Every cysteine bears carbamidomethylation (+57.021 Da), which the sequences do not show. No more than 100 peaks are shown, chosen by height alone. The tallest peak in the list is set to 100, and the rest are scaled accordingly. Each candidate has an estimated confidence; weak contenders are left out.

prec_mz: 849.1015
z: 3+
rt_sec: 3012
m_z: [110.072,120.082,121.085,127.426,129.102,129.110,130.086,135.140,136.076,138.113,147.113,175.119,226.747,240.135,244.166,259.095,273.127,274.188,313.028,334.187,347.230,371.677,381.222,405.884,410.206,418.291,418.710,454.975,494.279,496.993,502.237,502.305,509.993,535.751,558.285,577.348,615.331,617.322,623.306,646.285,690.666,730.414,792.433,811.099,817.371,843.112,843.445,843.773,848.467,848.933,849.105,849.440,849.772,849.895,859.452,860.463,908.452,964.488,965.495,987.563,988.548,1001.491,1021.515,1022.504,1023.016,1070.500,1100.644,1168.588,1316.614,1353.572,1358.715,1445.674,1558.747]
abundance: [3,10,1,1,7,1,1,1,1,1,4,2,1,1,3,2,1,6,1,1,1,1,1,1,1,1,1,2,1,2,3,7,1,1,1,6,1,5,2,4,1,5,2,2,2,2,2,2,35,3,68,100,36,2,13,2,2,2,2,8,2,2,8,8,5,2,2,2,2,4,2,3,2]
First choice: DRMVNSNLASVEELKEIDVEVR (90%)
Error: -1.1 ppm
Share of listed intensity explained: 69%
Protein match: Pyruvate dehydrogenase E1 component subunit alpha, somatic form, mitochondrial (PDHA1, P08559)
Residues: 322-343
Organism: Homo sapiens
Neutral mass: 2544.283 Da
Order taken from the database: D1-V4, N5-N7, L8-A9, S10-V11, V19-E20
Fragment ions:
- 849.440: precursor+++ isotope
- 849.105: precursor+++
- 849.772: precursor+++ 2nd isotope
- 859.452: y7+
- 987.563: y8+
- 1022.504: b18++
- 502.305: y4+
- 274.188: y2+
- 730.414: y6+
- 617.322: y5+
- 502.237: b4+
- 1445.674: b13+
- 1358.715: y11+
- 1001.491: b9+
- 1316.614: b12+
- 1558.747: b14+
- 908.452: b16++
- 843.112: precursor-H2O+++
- 1100.644: y9+
- 860.463: y7+ isotope
- 175.119: y1+
- 843.445: precursor-H2O+++ isotope
- 817.371: b7+
- 259.095: int. EE
- 1070.500: b10-H2O+
- 843.773: precursor-H2O+++ 2nd isotope
- 615.331: y10++
- 535.751: b10-H2O++
- 494.279: y8++

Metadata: Sampled organism(s): Homo sapiens. Digestion protease: trypsin. The method of fragmentation was HCD.